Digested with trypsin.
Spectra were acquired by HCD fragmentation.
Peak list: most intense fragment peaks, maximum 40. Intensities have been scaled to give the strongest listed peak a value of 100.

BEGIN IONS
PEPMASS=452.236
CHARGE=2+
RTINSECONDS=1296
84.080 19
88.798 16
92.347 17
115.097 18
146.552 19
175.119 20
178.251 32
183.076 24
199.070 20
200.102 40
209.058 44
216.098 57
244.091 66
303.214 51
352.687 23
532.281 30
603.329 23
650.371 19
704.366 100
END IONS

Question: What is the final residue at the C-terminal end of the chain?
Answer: Arginine, written R.

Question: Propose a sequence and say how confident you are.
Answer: AQTANDKR, confident, 99%

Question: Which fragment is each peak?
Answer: 84.080 imm. K-NH3; 175.119 y1; 183.076 b2-NH3; 200.102 b2; 303.214 y2; 352.687 y6++; 532.281 y4; 704.366 y6

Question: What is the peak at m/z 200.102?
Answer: Ion b2 is the peak at m/z 200.102: the first 2 residues (AQ), charge 1+.

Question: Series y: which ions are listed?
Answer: y1, y2, y4 and y6.

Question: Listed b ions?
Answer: b2.

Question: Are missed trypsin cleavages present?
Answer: Cleavage was missed after K7, for a total of 1.